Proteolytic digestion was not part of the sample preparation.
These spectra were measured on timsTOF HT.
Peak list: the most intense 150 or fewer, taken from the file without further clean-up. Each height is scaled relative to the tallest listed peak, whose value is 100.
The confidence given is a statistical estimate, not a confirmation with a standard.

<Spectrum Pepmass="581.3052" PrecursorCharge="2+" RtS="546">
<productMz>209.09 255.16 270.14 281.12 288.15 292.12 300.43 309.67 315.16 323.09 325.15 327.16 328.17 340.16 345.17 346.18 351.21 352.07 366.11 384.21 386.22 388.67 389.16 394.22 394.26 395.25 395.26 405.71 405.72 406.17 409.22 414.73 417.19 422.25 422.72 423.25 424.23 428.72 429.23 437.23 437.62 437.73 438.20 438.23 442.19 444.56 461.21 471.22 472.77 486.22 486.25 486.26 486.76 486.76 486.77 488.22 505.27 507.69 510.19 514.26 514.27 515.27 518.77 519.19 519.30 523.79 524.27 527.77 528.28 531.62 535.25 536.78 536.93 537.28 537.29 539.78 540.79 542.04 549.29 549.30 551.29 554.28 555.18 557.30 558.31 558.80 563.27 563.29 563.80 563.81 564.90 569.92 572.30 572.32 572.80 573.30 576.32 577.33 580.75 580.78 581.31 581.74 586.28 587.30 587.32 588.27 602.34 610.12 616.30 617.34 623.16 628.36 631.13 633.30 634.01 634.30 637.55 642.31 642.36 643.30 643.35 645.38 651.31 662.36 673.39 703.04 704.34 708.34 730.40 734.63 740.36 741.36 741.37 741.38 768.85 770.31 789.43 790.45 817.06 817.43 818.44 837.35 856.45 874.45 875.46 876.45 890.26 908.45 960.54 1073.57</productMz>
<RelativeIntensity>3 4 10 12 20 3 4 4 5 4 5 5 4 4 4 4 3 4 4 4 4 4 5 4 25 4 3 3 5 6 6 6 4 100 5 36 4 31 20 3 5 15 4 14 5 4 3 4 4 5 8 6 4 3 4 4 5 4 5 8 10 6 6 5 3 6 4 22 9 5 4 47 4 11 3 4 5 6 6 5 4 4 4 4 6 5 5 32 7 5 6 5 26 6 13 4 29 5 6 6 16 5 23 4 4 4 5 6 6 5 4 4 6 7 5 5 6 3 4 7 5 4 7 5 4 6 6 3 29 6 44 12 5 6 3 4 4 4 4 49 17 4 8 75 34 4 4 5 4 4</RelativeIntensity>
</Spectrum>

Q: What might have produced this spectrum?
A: RPPAPGPGSGPTA
ID confidence: 99%

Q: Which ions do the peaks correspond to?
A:
  270.14 y3-H2O
  288.15 y3
  327.16 y4-H2O
  345.17 y4
  351.21 b3
  394.26 a4
  395.26 a4 iso1
  409.22 b9++
  422.25 b4
  423.25 b4 iso1
  428.72 b10-H2O++
  429.23 b10-H2O++ iso1
  437.73 b10++
  438.23 b10++ iso1
  471.22 y6-H2O
  486.25 b11++
  486.76 b11++ iso1
  519.30 b5
  527.77 b12-H2O++
  528.28 b12-H2O++ iso1
  536.78 b12++
  537.28 b12++ iso1
  537.29 b12++ iso1
  558.31 b6-H2O
  572.30 precursor-H2O++
  576.32 b6
  577.33 b6 iso1
  581.31 precursor++
  586.28 y7
  643.30 y8
  645.38 a7
  673.39 b7
  730.40 b8
  740.36 y9
  741.36 y9 iso1
  789.43 a9
  817.43 b9
  818.44 b9 iso1
  856.45 b10-H2O
  874.45 b10
  875.46 b10 iso1
  876.45 b10 iso2
  908.45 y11

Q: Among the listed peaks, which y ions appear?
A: y3, y4, y7, y8, y9 and y11.